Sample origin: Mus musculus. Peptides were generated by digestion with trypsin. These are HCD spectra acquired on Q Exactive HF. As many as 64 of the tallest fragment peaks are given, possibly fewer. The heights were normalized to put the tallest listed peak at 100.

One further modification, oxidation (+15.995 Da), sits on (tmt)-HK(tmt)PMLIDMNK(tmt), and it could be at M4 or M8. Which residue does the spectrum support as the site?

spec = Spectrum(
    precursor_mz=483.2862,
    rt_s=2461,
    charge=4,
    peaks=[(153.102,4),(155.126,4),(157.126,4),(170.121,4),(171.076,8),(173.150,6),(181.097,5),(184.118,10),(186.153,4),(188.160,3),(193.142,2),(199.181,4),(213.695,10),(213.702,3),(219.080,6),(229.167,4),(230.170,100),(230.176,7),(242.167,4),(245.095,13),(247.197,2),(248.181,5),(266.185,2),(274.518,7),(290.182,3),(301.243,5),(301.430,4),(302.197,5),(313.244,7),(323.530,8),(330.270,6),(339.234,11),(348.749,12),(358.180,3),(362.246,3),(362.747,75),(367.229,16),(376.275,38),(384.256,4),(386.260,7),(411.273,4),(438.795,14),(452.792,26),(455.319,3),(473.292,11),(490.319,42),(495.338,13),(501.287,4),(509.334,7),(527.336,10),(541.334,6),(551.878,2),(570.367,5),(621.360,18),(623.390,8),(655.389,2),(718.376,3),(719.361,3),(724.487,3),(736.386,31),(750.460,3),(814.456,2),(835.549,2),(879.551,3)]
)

The modification lies on M4, hence (tmt)-HK(tmt)PM(ox)LIDMNK(tmt). The site that agrees with b4+++ at 323.530, y3 at 621.360 and y4 at 736.386 is M4 and not M8.

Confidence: 0.99
Labelled peaks: 230.17 cleaved tag | 362.75 b2++ | 490.32 y2 | 376.28 y1 | 736.39 y4 | 621.36 y3 | 367.23 b1 | 245.10 internal-PM(ox) | 339.23 a1 | 473.29 y2-NH3 | 184.12 b1++ | 323.53 b4+++ | 274.52 b3+++ | 541.33 b5++ | 242.17 b2+++ | 411.27 b3++ | 724.49 b2 | 358.18 internal-PM(ox)L | 719.36 y4-NH3 | 455.32 internal-K(tmt)P | 718.38 y4-H2O | 655.39 b7++